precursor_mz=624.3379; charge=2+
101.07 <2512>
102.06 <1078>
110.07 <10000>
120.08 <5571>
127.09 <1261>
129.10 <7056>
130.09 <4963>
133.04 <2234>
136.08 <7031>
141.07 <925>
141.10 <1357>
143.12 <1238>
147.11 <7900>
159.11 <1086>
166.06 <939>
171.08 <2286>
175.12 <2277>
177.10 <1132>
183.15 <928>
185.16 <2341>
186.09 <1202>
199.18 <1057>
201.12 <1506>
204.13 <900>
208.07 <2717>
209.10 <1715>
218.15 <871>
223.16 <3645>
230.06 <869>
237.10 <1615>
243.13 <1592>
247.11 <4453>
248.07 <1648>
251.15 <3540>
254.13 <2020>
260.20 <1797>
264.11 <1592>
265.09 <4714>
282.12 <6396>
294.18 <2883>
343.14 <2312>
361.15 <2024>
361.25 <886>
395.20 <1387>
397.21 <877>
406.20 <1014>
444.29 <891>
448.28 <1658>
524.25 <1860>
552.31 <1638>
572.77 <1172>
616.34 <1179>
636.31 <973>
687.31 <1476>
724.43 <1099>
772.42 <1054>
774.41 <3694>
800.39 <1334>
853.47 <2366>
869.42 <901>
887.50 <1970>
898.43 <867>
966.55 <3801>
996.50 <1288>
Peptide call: (cam)-SHLEYLSTLK
Estimated confidence: 70%
Alternatives: SH(cam)LEYLSTLK, probability 15%
The doubt is over which residue is modified.
From protein: Amino acid transporter heavy chain SLC3A2 (Slc3a2, P10852) | Organism: Mus musculus
Marked peaks for the leading candidate: y1 at 147.11 | y2 at 260.20 | y3 at 361.25 | y4 at 448.28 | y6 at 724.43 | y7 at 853.47 | y8 at 966.55 | y9²⁺ at 552.31 | b2 at 282.12 | b3 at 395.20 | b4 at 524.25 | b5 at 687.31 | b6 at 800.39 | y1-H2O at 129.10 | y1-NH3 at 130.09 | b2-H2O at 264.11 | b7-H2O at 869.42 | a2 at 254.13 | internal-LS at 201.12 | internal-HL-CO at 223.16 | internal-LE at 243.13 | internal-HL at 251.15 | internal-LEY at 406.20 | imm E at 102.06 | imm H at 110.07 | imm Y at 136.08

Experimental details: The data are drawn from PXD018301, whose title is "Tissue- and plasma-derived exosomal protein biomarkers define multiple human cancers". The study covers Homo sapiens and Mus musculus. The sample: strain: 4T1 (breast cancer cell line); material: exosomes from cell culture supernatant; extract: sequential ultracentrifugation, tryptic digest. Enzyme used for proteolysis: trypsin. Note that fragmentation was by HCD.